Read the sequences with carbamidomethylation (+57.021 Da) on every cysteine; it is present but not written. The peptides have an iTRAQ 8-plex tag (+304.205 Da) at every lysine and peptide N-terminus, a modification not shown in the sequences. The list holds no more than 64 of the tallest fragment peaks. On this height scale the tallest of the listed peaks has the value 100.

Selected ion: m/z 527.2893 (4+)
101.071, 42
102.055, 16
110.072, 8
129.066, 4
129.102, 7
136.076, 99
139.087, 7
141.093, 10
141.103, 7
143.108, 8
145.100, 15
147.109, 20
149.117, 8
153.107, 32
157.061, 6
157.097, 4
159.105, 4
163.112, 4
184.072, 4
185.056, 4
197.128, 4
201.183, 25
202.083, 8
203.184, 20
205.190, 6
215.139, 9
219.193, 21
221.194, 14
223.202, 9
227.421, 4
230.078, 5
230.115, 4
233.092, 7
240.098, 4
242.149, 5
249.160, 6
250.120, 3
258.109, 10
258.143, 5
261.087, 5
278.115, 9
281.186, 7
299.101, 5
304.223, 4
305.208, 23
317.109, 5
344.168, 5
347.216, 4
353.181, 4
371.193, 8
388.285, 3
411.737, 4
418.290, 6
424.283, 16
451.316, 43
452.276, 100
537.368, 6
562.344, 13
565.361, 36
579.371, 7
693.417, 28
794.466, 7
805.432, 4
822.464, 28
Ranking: {"FLQEIYNSNNQK": "confident"}
Modified residues: only the fixed ones | Chemical formula: C80[13C]14H148N24[15N]2O28 | Calculated monoisotopic mass: 2105.1367 Da | Mass error: -4.1 ppm | Share of listed intensity explained: 57% | Backbone bonds with an ion: 7 of 11 | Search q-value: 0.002 | Residues the ladder does not order: I5-N9
Annotation:
* 101.071 = imm. Q
* 102.055 = imm. E
* 136.076 = imm. Y
* 240.098 = QE-H2O internal
* 242.149 = LQ internal
* 258.109 = QE internal
* 305.208 = intact tag
* 347.216 = y3++
* 424.283 = a1
* 451.316 = y1
* 452.276 = b1
* 537.368 = a2
* 562.344 = y2-NH3
* 565.361 = b2
* 579.371 = y2
* 693.417 = b3
* 794.466 = a4
* 805.432 = b4-NH3
* 822.464 = b4

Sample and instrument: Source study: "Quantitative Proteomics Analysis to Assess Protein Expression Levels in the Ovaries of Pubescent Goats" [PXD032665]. The sample originates from Capra hircus. Recorded for this sample: strain: Anhui white goat; material: ovary; itraq mix: prepubertal and pubertal ovaries. Digestion of the proteins employed trypsin. For these measurements the instrument was Q Exactive HF.